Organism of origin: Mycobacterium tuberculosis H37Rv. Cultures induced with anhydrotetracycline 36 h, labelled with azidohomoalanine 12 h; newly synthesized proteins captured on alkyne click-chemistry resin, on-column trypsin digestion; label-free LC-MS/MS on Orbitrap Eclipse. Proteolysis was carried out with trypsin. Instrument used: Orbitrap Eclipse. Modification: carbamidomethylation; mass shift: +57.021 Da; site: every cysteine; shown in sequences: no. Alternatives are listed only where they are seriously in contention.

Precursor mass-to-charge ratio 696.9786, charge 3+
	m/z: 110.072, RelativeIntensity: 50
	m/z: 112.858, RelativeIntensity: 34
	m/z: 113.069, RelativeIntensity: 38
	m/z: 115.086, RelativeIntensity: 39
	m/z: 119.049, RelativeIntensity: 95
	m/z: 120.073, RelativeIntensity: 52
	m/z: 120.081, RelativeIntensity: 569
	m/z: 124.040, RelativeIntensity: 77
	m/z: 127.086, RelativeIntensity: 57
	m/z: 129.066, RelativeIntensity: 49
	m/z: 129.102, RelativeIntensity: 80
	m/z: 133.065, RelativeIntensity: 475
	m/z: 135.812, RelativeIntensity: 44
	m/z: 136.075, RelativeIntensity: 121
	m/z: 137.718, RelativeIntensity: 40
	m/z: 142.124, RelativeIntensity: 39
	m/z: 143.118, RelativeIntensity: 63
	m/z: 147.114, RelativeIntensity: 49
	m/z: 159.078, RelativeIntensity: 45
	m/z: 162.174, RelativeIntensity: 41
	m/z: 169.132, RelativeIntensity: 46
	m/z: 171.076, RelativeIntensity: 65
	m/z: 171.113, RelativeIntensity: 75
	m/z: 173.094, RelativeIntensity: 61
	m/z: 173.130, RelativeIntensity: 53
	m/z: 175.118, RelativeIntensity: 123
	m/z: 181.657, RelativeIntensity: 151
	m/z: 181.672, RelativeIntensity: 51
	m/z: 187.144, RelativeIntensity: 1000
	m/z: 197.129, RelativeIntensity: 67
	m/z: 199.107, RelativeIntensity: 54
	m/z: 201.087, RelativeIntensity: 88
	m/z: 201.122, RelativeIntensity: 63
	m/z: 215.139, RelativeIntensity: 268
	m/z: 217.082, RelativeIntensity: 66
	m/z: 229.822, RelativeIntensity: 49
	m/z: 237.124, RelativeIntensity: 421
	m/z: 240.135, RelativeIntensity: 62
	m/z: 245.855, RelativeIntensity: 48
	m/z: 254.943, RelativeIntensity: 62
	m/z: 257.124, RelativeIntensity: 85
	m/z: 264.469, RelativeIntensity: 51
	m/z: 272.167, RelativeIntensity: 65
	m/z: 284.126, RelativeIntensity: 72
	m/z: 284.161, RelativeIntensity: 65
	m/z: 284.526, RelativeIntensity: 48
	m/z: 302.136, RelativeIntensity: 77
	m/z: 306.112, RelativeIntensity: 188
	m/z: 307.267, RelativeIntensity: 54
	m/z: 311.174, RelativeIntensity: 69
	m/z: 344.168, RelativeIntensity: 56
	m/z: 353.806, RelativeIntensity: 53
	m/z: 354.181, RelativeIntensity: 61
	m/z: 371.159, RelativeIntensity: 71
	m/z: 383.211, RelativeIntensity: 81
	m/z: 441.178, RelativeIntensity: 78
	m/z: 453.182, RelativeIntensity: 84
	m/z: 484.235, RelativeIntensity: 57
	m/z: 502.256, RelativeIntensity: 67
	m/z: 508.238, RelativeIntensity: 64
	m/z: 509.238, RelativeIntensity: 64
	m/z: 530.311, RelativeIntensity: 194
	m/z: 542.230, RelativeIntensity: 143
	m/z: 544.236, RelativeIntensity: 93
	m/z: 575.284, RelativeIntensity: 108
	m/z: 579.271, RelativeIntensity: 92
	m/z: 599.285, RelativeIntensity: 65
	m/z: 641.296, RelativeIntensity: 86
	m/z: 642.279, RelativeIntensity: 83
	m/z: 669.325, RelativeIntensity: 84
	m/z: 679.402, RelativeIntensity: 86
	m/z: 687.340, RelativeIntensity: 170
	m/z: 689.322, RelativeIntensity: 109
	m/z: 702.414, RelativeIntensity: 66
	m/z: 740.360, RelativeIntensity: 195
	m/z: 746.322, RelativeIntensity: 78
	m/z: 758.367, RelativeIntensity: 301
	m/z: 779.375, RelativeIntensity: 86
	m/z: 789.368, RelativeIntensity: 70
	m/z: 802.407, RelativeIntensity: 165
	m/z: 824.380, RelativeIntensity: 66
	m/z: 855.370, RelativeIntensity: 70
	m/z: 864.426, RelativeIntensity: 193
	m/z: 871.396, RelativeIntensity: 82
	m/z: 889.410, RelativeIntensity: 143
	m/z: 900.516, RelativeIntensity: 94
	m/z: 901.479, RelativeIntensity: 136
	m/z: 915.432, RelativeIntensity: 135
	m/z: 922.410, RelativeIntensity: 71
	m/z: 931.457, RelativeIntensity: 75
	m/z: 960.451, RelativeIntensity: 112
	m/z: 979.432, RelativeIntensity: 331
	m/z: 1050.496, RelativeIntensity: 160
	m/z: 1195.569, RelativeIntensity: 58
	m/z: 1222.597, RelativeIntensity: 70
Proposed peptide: TISEAGQAMASTEGNVTGM[Oxidation]FA (confident)
Formula: C85H137N23O34S2
Calculated mass: 2087.9140 Da
Precursor mass error: -0.0 ppm
Explained intensity: 41%
Cleavages seen: 10 of 20
From protein: 6 kDa early secretory antigenic target (esxA, P9WNK7)
Position in protein: 75-95
Species: Mycobacterium tuberculosis
Fragment ions: 237.124 [y2 +FA], 441.178 [y4 +GM[Oxidation]], 542.230 [y5 +T], 641.296 [y6 +V], 215.139 [b2 +TI], 502.256 [b5 +SEA], 687.340 [b7 +GQ], 758.367 [b8 +A], 889.410 [b9 +M], 960.451 [b10 +A], 197.129 [b2-H2O], 284.161 [b3-H2O], 484.235 [b5-H2O], 669.325 [b7-H2O], 740.360 [b8-H2O], 871.396 [b9-H2O], 187.144 [a2], 257.124 [int. AGQ], 306.112 [int. TGM[Oxidation]], 453.182 [int. TGM[Oxidation]F], 120.081 [imm(F)]